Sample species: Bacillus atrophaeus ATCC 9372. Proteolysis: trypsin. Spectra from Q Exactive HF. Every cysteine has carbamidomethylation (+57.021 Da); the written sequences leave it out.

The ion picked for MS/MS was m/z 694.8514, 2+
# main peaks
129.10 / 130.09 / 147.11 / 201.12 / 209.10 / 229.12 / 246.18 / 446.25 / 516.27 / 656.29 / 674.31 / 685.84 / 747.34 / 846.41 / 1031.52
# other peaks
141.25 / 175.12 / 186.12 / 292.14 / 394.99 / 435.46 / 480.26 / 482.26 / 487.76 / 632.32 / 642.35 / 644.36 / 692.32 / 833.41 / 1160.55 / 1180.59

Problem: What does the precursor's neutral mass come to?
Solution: Using (m/z − 1.00728) × 2, the mass is 1387.688 Da.

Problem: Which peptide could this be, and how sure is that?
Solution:
- DLEGKVDEEQVK (prob. 0.99)

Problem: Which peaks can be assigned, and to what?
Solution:
  201.12 a_2
  129.10 y_1-H2O
  229.12 b_2
  846.41 y_7
  1031.52 y_9
  246.18 y_2
  147.11 y_1
  747.34 y_6
  130.09 y_1-NH3
  516.27 y_9 2+
  685.84 precursor-H2O 2+
  642.35 b_6
  632.32 y_5
  186.12 int GK
  487.76 y_8 2+

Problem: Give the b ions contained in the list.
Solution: b2 and b6.

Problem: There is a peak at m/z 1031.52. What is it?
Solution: m/z 1031.52 is labelled y_9, which refers to the last 9 residues (GKVDEEQVK), charge 1+.